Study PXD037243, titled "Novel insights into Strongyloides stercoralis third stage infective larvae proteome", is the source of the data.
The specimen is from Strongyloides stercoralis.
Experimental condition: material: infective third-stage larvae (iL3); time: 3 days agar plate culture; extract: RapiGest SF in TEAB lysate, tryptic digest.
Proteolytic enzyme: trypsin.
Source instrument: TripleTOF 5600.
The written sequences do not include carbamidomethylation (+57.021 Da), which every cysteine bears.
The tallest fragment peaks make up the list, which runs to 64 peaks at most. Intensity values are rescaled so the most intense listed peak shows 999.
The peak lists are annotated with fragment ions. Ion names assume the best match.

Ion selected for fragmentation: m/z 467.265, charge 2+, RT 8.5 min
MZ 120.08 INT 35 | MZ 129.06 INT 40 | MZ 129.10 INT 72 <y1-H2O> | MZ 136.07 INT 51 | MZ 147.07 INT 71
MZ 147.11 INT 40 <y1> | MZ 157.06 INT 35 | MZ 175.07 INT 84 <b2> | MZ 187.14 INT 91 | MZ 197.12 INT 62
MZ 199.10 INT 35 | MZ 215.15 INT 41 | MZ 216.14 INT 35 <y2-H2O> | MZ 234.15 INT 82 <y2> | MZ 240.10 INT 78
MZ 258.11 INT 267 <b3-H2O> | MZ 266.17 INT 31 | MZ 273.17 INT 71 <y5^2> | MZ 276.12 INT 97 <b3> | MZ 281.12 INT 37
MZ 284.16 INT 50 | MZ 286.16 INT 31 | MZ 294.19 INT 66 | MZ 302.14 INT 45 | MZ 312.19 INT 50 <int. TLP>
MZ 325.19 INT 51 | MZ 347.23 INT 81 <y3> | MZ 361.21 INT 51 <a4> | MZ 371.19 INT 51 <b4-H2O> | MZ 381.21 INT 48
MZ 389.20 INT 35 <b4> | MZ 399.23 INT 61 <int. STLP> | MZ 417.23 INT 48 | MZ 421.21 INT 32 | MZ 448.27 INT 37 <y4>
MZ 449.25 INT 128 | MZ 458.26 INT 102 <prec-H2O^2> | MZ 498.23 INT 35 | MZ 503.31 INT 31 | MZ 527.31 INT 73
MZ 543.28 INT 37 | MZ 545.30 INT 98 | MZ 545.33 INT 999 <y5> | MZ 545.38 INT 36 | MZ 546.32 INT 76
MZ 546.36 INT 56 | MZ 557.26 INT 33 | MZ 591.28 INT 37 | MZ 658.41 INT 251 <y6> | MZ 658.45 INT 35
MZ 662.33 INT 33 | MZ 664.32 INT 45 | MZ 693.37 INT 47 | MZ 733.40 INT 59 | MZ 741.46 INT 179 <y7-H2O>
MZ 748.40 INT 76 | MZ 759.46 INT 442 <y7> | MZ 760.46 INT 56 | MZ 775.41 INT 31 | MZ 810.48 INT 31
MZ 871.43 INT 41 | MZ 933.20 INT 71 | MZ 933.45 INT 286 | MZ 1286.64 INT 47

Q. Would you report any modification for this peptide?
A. No reportable modification.

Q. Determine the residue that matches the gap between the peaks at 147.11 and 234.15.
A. The match is serine (S): gap 87.04, residue mass 87.03.

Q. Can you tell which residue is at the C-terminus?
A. Lysine, symbol K.

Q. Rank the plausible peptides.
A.
1. SSTLPTISK - confident

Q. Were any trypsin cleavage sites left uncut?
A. No, none.

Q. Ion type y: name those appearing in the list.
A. y1, y2, y3, y4, y5, y6 and y7.

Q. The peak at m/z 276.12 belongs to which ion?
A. The peak at m/z 276.12 comes from b3, that is, the first 3 residues (SST), charge 1+.

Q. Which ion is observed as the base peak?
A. m/z 545.33 corresponds to y5, i.e. the last 5 residues (PTISK), charge 1+.